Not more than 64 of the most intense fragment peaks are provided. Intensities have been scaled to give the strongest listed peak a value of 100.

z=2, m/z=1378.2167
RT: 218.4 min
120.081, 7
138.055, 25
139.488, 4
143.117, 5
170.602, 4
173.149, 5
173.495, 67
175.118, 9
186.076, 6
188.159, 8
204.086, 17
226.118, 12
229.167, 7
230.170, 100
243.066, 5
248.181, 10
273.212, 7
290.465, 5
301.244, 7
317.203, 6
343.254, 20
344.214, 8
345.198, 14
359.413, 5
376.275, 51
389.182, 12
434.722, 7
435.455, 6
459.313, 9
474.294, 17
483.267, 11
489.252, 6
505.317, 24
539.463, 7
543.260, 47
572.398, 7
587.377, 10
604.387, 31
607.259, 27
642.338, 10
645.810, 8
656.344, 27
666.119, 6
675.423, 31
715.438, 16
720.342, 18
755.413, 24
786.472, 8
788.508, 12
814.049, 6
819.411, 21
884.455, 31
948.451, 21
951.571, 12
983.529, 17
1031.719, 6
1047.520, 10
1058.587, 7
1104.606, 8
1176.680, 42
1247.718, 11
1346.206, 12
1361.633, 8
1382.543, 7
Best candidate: [TMT6plex]-DM[Oxidation]DLVEVNEAFAPQYLAVEK[TMT6plex], probability 0.99
PTMs: a TMT 6/10/11-plex tag on the N-terminus, oxidation on M2 and a TMT 6/10/11-plex tag on K20; Chemical formula: C118[13C]8H197N25[15N]2O39S; Calculated mass: 2754.4192 Da; Backbone bonds with an ion: 15 of 19; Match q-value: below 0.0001; Protein: Acetyl-CoA acyltransferase 2 (ACAA2, A0A8D0NUH5); Residues: 313-332; Precursor neutral mass: 2754.419 Da
Labelled peaks: 376.275 is y1; 505.317 is y2; 604.387 is y3; 675.423 is y4; 788.508 is y5; 951.571 is y6; 1176.680 is y8; 1247.718 is y9; 345.198 is b1; 607.259 is b3; 720.342 is b4; 819.411 is b5; 948.451 is b6; 1047.520 is b7; 1361.633 is b10; 543.260 is b3-CH4SO; 656.344 is b4-CH4SO; 755.413 is b5-CH4SO; 884.455 is b6-CH4SO; 983.529 is b7-CH4SO; 317.203 is a1; 389.182 is internal PQY; 120.081 is immonium F; 230.170 is cleaved tag

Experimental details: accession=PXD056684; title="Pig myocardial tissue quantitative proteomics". Sampled organism(s): Sus scrofa domesticus. The digesting enzyme was trypsin. Spectra were recorded on Orbitrap Fusion using HCD fragmentation.